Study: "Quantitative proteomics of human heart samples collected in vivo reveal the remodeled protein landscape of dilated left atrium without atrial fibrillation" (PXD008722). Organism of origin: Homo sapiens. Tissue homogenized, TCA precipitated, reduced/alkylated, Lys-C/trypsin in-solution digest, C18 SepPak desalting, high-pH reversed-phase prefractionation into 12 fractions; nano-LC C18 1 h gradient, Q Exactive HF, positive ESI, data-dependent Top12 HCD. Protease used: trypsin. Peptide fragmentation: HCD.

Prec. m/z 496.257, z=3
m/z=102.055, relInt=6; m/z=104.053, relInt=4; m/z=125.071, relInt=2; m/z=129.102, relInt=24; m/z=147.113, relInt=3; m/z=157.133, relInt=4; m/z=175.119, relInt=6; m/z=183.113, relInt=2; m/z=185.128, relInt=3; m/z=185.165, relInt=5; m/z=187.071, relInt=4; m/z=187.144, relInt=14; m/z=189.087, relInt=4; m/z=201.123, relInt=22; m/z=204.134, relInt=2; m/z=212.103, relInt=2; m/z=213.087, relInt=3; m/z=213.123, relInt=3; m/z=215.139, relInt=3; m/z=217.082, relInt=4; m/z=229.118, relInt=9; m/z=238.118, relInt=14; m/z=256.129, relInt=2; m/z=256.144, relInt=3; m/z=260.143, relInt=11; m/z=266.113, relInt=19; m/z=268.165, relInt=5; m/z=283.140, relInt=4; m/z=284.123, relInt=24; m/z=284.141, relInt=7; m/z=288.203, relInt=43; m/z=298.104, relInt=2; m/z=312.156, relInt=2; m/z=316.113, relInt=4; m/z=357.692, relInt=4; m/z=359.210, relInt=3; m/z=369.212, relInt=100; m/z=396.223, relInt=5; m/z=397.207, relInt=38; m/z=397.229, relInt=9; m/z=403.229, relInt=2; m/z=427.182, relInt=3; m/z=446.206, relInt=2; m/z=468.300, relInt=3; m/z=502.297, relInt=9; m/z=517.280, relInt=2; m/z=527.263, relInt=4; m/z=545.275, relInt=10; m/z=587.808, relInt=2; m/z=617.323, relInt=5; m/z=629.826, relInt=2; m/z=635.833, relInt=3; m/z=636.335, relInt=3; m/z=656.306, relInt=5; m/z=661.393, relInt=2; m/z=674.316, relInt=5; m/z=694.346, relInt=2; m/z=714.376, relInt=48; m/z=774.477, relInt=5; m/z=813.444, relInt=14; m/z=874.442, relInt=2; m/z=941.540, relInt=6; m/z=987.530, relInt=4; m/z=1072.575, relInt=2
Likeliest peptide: VEGEMKVPDVDIR
ID confidence: 99%
Mods: none
Calculated monoisotopic mass: 1485.7497 Da
Share of listed intensity explained: 37%
Backbone bonds with an ion: 11 of 12
Protein: Neuroblast differentiation-associated protein AHNAK (AHNAK, Q09666)
Location: 2209-2221
Species: Homo sapiens
Order not shown by the fragments: G3-E4
Annotation:
imm E 102.055
imm M 104.053
y1 175.119
a2 201.123
b2 229.118
y2 288.203
int EGE-H2O 298.104
int VPD 312.156
int EGE 316.113
y6++ 357.692
int MKV 359.210
y3 403.229
int PDVD 427.182
int GEMK 446.206
y4 502.297
y5 617.323
y11++ 629.826
b6-H2O 656.306
b6 674.316
y12++ 694.346
y6 714.376
y7 813.444
y8 941.540
y9 1072.575